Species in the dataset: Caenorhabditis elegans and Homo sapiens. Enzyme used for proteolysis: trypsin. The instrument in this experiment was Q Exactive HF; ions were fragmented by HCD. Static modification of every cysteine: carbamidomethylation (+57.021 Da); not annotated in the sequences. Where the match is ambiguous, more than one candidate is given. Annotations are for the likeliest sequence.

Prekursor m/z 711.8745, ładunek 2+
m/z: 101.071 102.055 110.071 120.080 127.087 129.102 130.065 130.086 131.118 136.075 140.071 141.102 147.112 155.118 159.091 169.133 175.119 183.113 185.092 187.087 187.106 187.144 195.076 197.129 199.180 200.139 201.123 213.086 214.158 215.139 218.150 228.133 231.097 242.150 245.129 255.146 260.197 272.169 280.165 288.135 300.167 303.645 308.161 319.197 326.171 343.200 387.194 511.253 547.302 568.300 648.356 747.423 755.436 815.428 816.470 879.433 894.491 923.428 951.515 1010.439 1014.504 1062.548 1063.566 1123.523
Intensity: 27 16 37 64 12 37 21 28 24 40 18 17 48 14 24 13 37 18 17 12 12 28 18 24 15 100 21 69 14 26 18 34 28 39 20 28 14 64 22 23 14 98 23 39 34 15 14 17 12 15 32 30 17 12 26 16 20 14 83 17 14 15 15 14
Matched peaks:
147.112	y1
218.150	y2
319.197	y3
648.356	y6
747.423	y7
894.491	y8
951.515	y9
231.097	b2
129.102	y1-H2O
130.086	y1-NH3
200.139	y2-H2O
201.123	y2-NH3
1062.548	y10-NH3
213.086	b2-H2O
326.171	b3-H2O
511.253	b5-H2O
102.055	a1
343.200	TLQ internal
101.071	imm(Q)
120.080	imm(F)
ID: ETLQGFVTDITAK
How sure: near certain
Runners-up: none
Modified residues: none
Chemical formula: C63H103N15O22
Monoisotopic mass: 1421.7402 Da
Share of listed intensity explained: 42%
Cleavages seen: 8 of 12
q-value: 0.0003
Protein match: Structure-specific endonuclease subunit EME1 (EME1, Q96AY2)
Organism: Homo sapiens
Observed mass: 1421.734 Da
Stretches of unproven order: E1-T2, L3-Q4, T8-I10